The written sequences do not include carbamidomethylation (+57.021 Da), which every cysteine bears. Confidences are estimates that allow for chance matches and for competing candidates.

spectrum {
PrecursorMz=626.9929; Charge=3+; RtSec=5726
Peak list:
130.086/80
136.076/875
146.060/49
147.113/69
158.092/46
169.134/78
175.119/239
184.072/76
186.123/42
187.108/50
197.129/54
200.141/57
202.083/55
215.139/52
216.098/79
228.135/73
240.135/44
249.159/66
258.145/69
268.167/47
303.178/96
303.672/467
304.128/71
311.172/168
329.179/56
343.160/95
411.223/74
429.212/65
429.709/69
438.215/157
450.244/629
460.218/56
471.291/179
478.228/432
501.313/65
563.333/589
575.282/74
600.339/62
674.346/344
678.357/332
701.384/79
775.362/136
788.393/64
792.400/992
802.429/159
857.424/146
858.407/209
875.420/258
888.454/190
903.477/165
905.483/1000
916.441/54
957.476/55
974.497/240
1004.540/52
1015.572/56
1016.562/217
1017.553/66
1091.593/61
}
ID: KEGYPVNSVLNDIFGAR
Posterior probability: 0.99
Modifications: none
Formula: C84H131N23O26
Calculated monoisotopic mass: 1877.9636 Da
Precursor mass error: -3.6 ppm
Matched intensity: 81%
Cleavages seen: 13 of 16
Protein's organism: Streptococcus mutans
Neutral mass: 1877.957 Da
Assignments: 136.076 imm Y | 158.092 y_1-NH3 | 169.134 internal-PV-CO | 175.119 y_1 | 184.072 internal-NS-H2O | 187.108 internal-SV | 197.129 internal-PV | 200.141 internal-LN-CO | 202.083 internal-NS | 228.135 internal-LN | 240.135 b_2-H2O | 258.145 b_2 | 303.178 y_3 | 311.172 internal-PVN | 343.160 internal-LND | 429.212 b_8-H2O^2 | 429.709 b_8-NH3^2 | 438.215 b_8^2 | 450.244 y_4 | 460.218 b_4-H2O | 478.228 b_4 | 563.333 y_5 | 575.282 b_5 | 674.346 b_6 | 678.357 y_6 | 701.384 y_13^2 | 775.362 y_7-NH3 | 788.393 b_7 | 792.400 y_7 | 802.429 y_15-H2O^2 | 857.424 b_8-H2O | 858.407 b_8-NH3 | 875.420 b_8 | 888.454 y_8-NH3 | 905.483 y_8 | 957.476 b_9-NH3 | 974.497 b_9 | 1004.540 y_9 | 1091.593 y_10

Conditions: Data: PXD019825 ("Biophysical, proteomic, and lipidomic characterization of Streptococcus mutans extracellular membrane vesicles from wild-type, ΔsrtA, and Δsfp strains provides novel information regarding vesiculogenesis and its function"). The specimen is from Streptococcus mutans serotype C. Sample conditions: material: cytoplasmic membrane; medium: Terleckyj defined medium; genotype: wild type. The peptides result from digestion with trypsin. Run on Q Exactive HF.